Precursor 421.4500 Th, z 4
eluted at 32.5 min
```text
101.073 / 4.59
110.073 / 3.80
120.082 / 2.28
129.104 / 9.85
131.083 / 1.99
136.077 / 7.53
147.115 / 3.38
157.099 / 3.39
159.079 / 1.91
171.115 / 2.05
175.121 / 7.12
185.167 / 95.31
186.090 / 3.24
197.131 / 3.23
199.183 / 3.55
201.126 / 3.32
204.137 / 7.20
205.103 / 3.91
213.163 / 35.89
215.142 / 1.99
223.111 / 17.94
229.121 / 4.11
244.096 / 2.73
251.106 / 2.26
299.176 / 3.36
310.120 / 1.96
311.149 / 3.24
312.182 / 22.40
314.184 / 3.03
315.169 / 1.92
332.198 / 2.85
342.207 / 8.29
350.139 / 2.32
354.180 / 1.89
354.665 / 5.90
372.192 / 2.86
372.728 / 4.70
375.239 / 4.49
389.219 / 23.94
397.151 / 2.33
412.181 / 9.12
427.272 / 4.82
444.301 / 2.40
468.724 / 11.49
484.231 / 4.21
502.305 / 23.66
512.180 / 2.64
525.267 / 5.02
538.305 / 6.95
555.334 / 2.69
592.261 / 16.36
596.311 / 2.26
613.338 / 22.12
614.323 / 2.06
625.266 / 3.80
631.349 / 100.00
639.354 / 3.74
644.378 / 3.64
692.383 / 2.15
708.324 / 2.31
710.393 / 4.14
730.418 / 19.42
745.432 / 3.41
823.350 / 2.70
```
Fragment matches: y1 +R = 175.121, y2 +H = 312.182, y4 +GD = 484.231, y5 2+ +H = 311.149, y6 +S = 708.324, y6 2+ = 354.665, y7 +D = 823.350, y7 2+ = 412.181, y8 2+ +L = 468.724, y9 2+ +L = 525.267, a2 = 205.103, imm Q = 101.073, imm H = 110.073
Leading candidate: TMQDSALLDSHGDHR - highly likely, 90%
Mods: none; Error: +13.7 ppm; Share of listed intensity explained: 15%; Backbone bonds with an ion: 8 of 14; Protein match: 3-phosphoshikimate 1-carboxyvinyltransferase (aroA, A0AB35G0P4); Position in protein: 377-391; Taxon: Leuconostoc gelidum; Residues whose order the peaks leave open: T1-A6, G12-D13
Probably co-isolated: LVEIGQGK, 2+, precursor 422.26. Ions: y1 = 147.115, y2 = 204.137, b2 = 213.163, y3 = 332.198, b3 = 342.207, y4 = 389.219, y5 = 502.305, y6 = 631.349, y7 = 730.418

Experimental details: Conditions of this sample: material: bacterial cells; medium: meat simulation medium; time: exponential growth phase. Peptides were generated by digestion with trypsin. Measured on Q Exactive HF-X (HCD).